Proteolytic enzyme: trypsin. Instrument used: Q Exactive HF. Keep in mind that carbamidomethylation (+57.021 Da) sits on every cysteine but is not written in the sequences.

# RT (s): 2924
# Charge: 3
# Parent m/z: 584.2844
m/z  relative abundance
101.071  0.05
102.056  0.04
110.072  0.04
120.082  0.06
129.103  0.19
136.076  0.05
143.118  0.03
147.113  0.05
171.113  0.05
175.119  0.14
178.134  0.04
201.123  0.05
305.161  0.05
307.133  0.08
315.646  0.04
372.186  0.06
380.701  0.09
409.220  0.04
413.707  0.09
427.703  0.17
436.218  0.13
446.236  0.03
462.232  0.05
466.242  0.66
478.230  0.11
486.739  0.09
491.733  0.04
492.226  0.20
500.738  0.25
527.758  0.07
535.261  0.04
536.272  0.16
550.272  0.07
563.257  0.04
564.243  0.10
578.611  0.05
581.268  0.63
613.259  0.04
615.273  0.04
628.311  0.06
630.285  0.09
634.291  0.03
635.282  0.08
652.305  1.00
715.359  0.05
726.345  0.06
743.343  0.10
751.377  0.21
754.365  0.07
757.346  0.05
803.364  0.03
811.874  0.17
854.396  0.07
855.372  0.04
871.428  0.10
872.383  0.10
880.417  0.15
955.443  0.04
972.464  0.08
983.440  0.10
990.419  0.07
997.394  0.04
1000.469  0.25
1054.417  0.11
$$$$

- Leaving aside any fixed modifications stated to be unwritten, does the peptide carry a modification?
  Yes, this peptide has deamidation on N11.

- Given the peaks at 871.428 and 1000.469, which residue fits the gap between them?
  Gap 129.041: glutamate (E), residue mass 129.043.

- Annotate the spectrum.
  y6 (652.305), y4 (466.242), y5 (581.268), b8++ (500.738), b8 (1000.469), y7 (751.377), b8-NH3++ (492.226), b7-NH3++ (427.703), y14++ (811.874), y8 (880.417), y1 (175.119), b7++ (436.218), b8-NH3 (983.440), y5-NH3 (564.243), b7 (871.428), b5 (630.285), y6-NH3 (635.282), b5-NH3++ (307.133), y13++ (754.365), b9++ (550.272), b7-NH3 (854.396), b6++ (372.186), b6-NH3 (726.345), imm F (120.082), internal VA (171.113), y2-NH3 (305.161), imm Q (101.071), parent-NH3+++ (578.611), b5++ (315.646), y5-H2O (563.257), y3 (409.220), b8-H2O++ (491.733), imm E (102.056), b5-NH3 (613.259), y14-NH3++ (803.364), internal VA-CO (143.118), y6-H2O (634.291)

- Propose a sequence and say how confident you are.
  1. KDDRDLQEVAN[+0.9840]GSFR - confident

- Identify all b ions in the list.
  b5, b6, b7, b8 and b9.

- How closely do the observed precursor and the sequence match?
  Expected m/z 584.2833; deviation +1.8 ppm.

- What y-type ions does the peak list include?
  y1, y3, y4, y5, y6, y7, y8, y13 and y14.

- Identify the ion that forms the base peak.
  The peak at m/z 652.305 comes from y6, that is, the last 6 residues (ANGSFR), charge 1+.